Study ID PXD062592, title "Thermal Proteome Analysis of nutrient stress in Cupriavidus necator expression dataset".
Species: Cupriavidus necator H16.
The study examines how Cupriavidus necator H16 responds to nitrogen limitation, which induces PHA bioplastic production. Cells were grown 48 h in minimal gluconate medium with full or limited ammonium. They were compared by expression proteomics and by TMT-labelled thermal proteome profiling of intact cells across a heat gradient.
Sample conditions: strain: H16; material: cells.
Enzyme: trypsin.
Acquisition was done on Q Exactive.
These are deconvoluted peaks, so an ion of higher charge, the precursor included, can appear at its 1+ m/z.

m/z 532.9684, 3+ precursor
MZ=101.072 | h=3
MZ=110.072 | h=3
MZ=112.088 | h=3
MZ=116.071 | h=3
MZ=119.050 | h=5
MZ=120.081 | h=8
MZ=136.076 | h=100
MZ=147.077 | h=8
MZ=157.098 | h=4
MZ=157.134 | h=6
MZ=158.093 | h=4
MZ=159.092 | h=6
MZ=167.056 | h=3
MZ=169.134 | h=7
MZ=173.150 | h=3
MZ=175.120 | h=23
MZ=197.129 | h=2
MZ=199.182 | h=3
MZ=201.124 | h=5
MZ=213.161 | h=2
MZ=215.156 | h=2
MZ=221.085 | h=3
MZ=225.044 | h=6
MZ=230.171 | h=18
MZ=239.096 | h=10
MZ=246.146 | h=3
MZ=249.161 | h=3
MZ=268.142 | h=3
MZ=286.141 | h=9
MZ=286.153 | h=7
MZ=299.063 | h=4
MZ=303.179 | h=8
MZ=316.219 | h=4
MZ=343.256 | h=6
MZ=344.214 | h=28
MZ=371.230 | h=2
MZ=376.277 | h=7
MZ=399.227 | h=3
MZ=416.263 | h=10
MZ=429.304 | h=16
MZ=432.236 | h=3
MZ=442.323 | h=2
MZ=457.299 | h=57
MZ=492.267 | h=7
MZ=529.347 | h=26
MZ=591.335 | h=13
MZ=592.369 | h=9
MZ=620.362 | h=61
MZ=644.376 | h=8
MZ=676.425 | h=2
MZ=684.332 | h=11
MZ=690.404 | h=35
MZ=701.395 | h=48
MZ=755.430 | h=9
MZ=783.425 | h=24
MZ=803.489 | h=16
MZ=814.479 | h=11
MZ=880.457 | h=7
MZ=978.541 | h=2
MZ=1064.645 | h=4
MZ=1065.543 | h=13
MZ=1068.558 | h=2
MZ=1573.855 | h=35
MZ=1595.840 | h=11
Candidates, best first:
  (tmt)-NIYYIGDLIQR (0.99)
Modifications: a TMT 6/10/11-plex tag on the N-terminus
Chemical formula: C71[13C]4H118N17[15N]O20
Theoretical neutral mass: 1595.8874 Da
Error: -2.5 ppm
Matched intensity: 64%
Bonds covered: 10 of 10
Protein's organism: Cupriavidus necator
Neutral mass: 1595.883 Da
Specificity: one end was not made by the enzyme
Stretches of unproven order: none
Peak annotations: 101.072 is Q immonium, 112.088 is R-NH3 immonium, 136.076 is Y immonium, 158.093 is y1-NH3, 175.120 is y1, 230.171 is cleaved tag, 286.141 is internal-IGD, 286.153 is y2-NH3, 303.179 is y2, 316.219 is a1, 344.214 is b1, 399.227 is y7-NH3²⁺, 416.263 is y3, 429.304 is a2, 457.299 is b2, 529.347 is y4, 592.369 is a3, 620.362 is b3, 644.376 is y5, 701.395 is y6, 755.430 is a4, 783.425 is b4, 814.479 is y7, 1068.558 is b7